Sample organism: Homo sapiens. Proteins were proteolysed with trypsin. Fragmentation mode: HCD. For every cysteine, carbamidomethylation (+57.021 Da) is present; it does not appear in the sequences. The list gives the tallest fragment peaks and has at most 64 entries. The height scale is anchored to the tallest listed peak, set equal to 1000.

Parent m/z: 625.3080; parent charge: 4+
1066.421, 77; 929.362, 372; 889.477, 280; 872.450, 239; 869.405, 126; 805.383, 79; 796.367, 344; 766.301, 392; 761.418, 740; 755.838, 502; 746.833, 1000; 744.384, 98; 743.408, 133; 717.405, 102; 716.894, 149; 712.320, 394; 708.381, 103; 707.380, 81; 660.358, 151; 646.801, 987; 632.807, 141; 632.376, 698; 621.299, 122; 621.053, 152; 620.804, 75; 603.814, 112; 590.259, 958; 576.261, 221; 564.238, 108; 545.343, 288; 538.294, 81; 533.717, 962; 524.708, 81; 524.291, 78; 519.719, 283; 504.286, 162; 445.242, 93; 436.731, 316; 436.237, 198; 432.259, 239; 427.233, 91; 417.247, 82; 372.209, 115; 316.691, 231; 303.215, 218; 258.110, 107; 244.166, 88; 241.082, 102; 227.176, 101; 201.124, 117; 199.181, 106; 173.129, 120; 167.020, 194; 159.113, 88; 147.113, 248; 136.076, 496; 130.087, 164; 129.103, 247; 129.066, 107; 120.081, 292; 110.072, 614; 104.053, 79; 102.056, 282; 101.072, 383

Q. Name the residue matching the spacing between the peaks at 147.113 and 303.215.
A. Here the gap is 156.102, a match for arginine (R) with its residue mass of 156.101.

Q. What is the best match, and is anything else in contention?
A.
- YERDSN(deam)YHLLMSVQESLERK - 99%

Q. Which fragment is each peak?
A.
- y1+, 147.11
- y2+, 303.22
- y3+, 432.26
- y4+, 545.34
- y5+, 632.38
- y5++, 316.69
- y6+, 761.42
- y7+, 889.48
- y7++, 445.24
- y9++, 538.29
- y10++, 603.81
- y11++, 660.36
- y12++, 716.89
- b4+, 564.24
- b6+, 766.30
- b7+, 929.36
- b8+, 1066.42
- b8++, 533.72
- b9++, 590.26
- b10++, 646.80
- b11++, 712.32
- b12++, 755.84
- b14++, 869.41
- y1-H2O+, 129.10
- y1-NH3+, 130.09
- y6-H2O+, 743.41
- y6-NH3+, 744.38
- y6-H2O++, 372.21
- y7-NH3+, 872.45
- y7-H2O++, 436.24
- y7-NH3++, 436.73
- y12-NH3++, 708.38
- b8-H2O++, 524.71
- b12-H2O++, 746.83
- b13-H2O++, 796.37
- prec-H2O++++, 620.80
- prec-NH3++++, 621.05
- int SL-CO, 173.13
- int LL-CO, 199.18
- int SL, 201.12
- int LL, 227.18
- int QE, 258.11
- Imm-Q, 101.07
- Imm-E, 102.06
- Imm-M, 104.05
- Imm-H, 110.07
- Imm-Y, 136.08
- prec-NH3++++ isotope, 621.30

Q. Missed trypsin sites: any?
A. 2, after R3 and R19.